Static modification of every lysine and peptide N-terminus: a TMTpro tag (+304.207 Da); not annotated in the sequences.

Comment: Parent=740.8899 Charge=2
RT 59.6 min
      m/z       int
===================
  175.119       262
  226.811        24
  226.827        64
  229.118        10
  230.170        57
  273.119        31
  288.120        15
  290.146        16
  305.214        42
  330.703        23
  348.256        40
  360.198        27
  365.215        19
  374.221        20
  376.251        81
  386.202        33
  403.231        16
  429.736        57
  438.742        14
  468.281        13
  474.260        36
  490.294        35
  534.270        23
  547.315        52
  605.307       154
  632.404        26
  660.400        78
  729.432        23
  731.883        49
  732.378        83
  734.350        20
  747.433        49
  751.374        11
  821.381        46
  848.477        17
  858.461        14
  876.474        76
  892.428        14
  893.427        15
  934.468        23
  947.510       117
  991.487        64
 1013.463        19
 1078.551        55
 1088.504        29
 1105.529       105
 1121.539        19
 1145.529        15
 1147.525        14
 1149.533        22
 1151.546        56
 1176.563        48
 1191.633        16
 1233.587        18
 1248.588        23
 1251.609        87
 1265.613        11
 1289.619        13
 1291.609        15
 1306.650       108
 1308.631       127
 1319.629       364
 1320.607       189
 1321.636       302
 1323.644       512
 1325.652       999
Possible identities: {"ANGLSEAMLDR": "99%"}
Modified residues: only the fixed ones | Error: -1.6 ppm | Intensity explained: 35% | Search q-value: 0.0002 | Neutral mass: 1479.765 Da | Order not shown by the fragments: none
Identified fragments:
- 175.12: y1
- 605.31: y5
- 947.51: b7
- 1306.65: b10
- 1105.53: y10
- 732.38: p-NH3²⁺
- 376.25: b1
- 660.40: b4
- 876.47: b6
- 991.49: y9
- 1078.55: b8
- 547.32: b3
- 747.43: b5
- 731.88: p-H2O²⁺
- 821.38: y7
- 305.21: cleaved tag
- 348.26: a1
- 490.29: b2
- 386.20: y3-NH3
- 273.12: y2-NH3
- 1088.50: y10-NH3
- 632.40: a4
- 534.27: y4
- 934.47: y8
- 734.35: y6
- 848.48: a6
- 290.15: y2
- 403.23: y3
- 1191.63: b9
- 288.12: internal SEA
- 858.46: b6-H2O

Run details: The enzyme used for digestion was trypsin. Analysis was carried out on Orbitrap Fusion Lumos.